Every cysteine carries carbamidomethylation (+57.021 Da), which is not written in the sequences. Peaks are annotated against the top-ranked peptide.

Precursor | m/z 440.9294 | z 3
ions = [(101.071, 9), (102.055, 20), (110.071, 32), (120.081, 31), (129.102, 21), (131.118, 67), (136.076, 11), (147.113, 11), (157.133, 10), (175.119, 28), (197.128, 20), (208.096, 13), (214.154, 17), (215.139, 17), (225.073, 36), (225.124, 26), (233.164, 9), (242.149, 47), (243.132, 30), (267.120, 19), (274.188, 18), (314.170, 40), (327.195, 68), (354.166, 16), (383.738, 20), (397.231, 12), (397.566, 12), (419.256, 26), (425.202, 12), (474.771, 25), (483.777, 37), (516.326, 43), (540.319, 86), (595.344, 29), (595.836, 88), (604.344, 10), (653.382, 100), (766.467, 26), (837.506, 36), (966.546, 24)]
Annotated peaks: 175.119 [y1 +R]; 274.188 [y2 +V]; 516.326 [y3 +K[GG]]; 653.382 [y4 +H]; 327.195 [y4++]; 766.467 [y5 +I]; 383.738 [y5++]; 837.506 [y6 +A]; 419.256 [y6++]; 966.546 [y7 +E]; 483.777 [y7++]; 540.319 [y8++ +L]; 604.344 [y9++ +Q]; 242.149 [b2 +LQ]; 474.771 [y7-H2O++]; 595.344 [y9-H2O++]; 595.836 [y9-NH3++]; 225.124 [b2-NH3]; 214.154 [a2]; 215.139 [internal-LE-CO]; 243.132 [internal-LE]; 314.170 [internal-LEA]; 101.071 [immonium Q]; 102.055 [immonium E]; 110.071 [immonium H]
Proposed sequence: LQLEAIHK[GG]VR
Confidence in the match: 0.99
PTMs: a diglycine remnant of ubiquitin on K8; Formula: C58H101N19O16; Mass error: -0.8 ppm; Intensity explained: 75%; Bonds covered: 9 of 9; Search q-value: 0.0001; Protein's organism: Mus musculus; Neutral mass: 1319.766 Da; Residues whose order the peaks leave open: none

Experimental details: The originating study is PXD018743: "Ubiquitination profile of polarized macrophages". Origin (species): Mus musculus. The peptides come from proteins digested with trypsin. Fragmentation was carried out by HCD, with Q Exactive as the instrument.